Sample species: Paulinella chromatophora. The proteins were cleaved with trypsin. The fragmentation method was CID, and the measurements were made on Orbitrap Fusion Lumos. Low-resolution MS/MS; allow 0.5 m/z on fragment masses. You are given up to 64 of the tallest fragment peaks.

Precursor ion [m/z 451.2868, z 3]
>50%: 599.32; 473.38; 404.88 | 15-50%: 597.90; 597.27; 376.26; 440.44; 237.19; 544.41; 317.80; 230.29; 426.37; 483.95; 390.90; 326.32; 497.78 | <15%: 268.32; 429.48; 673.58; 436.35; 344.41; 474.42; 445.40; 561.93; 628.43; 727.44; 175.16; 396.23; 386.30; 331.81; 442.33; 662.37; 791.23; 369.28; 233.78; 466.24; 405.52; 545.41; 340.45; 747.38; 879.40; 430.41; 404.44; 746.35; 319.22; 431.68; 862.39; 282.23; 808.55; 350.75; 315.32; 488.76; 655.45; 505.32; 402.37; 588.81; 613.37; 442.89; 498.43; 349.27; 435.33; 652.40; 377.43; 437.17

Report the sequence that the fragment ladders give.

At charge 3+, a precursor m/z of 451.2868 gives a neutral mass of 1350.839 Da.

y ions: C-terminus first, starting mass water plus a proton (19.018):
y1 376.26: +357.24 = K(+229.16)
y2 473.38: +97.12 = P
y3 544.41: +71.03 = A
y4 673.58: +129.17 = E
Final y -> MH+: 678.27 = residues not identified by this step

b ions in order from the N-terminus, measured from a proton (1.007):
b1 386.30: +385.29 = R with the terminal +229.16
b ion 808.55: +422.25 = residues not identified by this step
Subtract the last b ion from the whole peptide (MH+, less water): 525.29 = residues not identified by this step

Between the cleavages of b 386.30 and y 673.58, by the precursor mass: 292.97 = a gap that could be H + R

Partial sequence: (tmt)-R(292.97 Da)EAPK(tmt).

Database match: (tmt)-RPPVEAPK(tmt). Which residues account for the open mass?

292.97 = PPV (calculated 293.174)
Whole peptide: calculated 1350.839 Da, measured 1350.839.

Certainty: 0.99
Fragment annotation:
y2	473.38
b5(2+)	404.88
y1	376.26
b6(2+)	440.44
y2(2+)	237.19
y3	544.41
y6-H2O(2+)	426.37
y7(2+)	483.95
y4	673.58
y2 M+1	474.42
prec-H2O(3+)	445.40
b1	386.30
y3 M+1	545.41
b4(2+)	340.45
b5	808.55
b7(2+)	488.76
y6(2+)	435.33
y1 M+1	377.43